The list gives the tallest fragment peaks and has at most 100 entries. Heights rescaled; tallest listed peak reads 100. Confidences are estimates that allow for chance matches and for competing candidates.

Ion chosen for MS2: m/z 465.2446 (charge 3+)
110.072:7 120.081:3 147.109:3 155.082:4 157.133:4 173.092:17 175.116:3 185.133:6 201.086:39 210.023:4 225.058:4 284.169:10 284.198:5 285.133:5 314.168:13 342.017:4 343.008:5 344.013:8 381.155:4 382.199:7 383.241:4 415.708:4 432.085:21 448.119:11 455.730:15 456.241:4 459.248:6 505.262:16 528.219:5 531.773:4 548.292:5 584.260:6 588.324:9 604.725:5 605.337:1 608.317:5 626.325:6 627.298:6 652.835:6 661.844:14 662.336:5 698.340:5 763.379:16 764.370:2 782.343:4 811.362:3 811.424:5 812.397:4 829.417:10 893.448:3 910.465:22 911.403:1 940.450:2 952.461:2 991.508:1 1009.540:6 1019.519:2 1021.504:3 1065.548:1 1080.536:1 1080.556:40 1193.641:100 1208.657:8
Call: AELAVFHQDVHK
How sure: 0.99
Modifications: none
Chemical formula: C63H96N18O18
Share of listed intensity explained: 69%
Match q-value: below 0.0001
Order not shown by the fragments: Q8-D9, H11-K12
Annotated peaks: 110.072 = Imm-H, 120.081 = Imm-F, 173.092 = a2, 201.086 = b2, 284.169 = y2, 284.198 = internal-LAV, 285.133 = internal-FH, 314.168 = b3, 382.199 = y6++, 383.241 = y3, 455.730 = y7++, 459.248 = p-H2O+++, 505.262 = y8++, 528.219 = internal-FHQD, 531.773 = y9-H2O++, 588.324 = y10-H2O++, 608.317 = y5-H2O, 626.325 = y5, 652.835 = y11-H2O++, 661.844 = y11++, 763.379 = y6, 910.465 = y7, 991.508 = y8-H2O, 1009.540 = y8, 1080.556 = y9, 1193.641 = y10

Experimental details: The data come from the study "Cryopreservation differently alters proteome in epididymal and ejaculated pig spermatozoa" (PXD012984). Organism of origin: Sus scrofa domesticus. Sample conditions: material: spermatozoa. Proteins were digested with trypsin. Measured on TripleTOF 5600.